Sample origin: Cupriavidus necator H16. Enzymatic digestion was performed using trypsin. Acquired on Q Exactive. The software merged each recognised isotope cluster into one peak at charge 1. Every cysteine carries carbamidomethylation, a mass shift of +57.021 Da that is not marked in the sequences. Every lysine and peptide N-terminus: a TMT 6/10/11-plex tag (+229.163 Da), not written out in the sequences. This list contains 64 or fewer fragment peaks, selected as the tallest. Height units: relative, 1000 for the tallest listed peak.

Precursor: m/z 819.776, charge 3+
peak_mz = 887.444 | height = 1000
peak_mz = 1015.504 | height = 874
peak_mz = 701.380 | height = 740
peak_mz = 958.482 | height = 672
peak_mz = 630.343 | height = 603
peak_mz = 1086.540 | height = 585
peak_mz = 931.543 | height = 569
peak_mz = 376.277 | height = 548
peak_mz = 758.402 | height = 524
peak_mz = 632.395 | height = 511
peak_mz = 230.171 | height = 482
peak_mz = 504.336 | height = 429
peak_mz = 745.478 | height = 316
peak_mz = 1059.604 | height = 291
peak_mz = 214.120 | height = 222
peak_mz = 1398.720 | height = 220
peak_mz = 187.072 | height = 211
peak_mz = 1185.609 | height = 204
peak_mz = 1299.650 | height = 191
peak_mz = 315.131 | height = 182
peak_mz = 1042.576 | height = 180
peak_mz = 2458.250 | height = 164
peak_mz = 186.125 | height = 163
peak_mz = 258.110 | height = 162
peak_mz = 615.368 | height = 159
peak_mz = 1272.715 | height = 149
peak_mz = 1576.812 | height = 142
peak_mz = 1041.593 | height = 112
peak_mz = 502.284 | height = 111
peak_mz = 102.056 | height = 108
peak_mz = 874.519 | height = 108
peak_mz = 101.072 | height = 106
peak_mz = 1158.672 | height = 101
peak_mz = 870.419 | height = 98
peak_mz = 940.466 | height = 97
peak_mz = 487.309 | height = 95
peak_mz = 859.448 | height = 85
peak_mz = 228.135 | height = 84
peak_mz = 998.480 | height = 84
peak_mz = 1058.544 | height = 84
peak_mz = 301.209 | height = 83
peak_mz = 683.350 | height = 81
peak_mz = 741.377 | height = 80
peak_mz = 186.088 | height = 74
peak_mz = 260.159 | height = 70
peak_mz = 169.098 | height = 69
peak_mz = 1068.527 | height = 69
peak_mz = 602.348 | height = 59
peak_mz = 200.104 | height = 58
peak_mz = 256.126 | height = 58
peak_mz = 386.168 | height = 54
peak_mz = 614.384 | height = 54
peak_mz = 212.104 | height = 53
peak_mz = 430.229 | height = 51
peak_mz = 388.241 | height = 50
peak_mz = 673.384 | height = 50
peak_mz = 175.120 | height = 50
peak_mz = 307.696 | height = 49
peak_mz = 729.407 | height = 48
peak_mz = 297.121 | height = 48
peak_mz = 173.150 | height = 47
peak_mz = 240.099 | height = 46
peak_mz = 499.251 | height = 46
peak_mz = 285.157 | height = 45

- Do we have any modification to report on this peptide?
  Modifications to report: none.

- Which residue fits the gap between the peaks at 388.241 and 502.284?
  The gap comes to 114.043. The residue that fits is asparagine (N), residue mass 114.043.

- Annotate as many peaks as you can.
  y1 +K (376.277); y2 +Q (504.336); y3 +Q (632.395); y4 +I (745.478); y5 +E (874.519); y6 +G (931.543); y7 +Q (1059.604); y8 +V (1158.672); y9 +N (1272.715); b1 +A (301.209); b2 +S (388.241); b3 +N (502.284); b4 +Q (630.343); b5 +A (701.380); b6 +G (758.402); b7 +E (887.444); b8 +A (958.482); b9 +G (1015.504); b10 +A (1086.540); b11 +V (1185.609); b12 +N (1299.650); b13 +V (1398.720); y2-NH3 (487.309); y3-H2O (614.384); y3-NH3 (615.368); y7-H2O (1041.593); y7-NH3 (1042.576); b6-NH3 (741.377); b7-NH3 (870.419); b8-H2O (940.466); b9-NH3 (998.480); b10-H2O (1068.527); a4 (602.348); a5 (673.384); a7 (859.448); a10 (1058.544); internal-QG (186.088); internal-VN-CO (186.125); internal-GE (187.072); internal-QA (200.104); internal-VN (214.120); internal-VQ (228.135); internal-AGE-H2O (240.099); internal-AGE (258.110); internal-AVN (285.157); internal-QGE-H2O (297.121); internal-QGE (315.131); internal-QAGE (386.168); internal-EIQQ (499.251); imm Q (101.072); imm E (102.056); intact tag (230.171)

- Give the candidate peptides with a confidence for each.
  #1 ASNQAGEAGAVNVQGEIQQK | 99%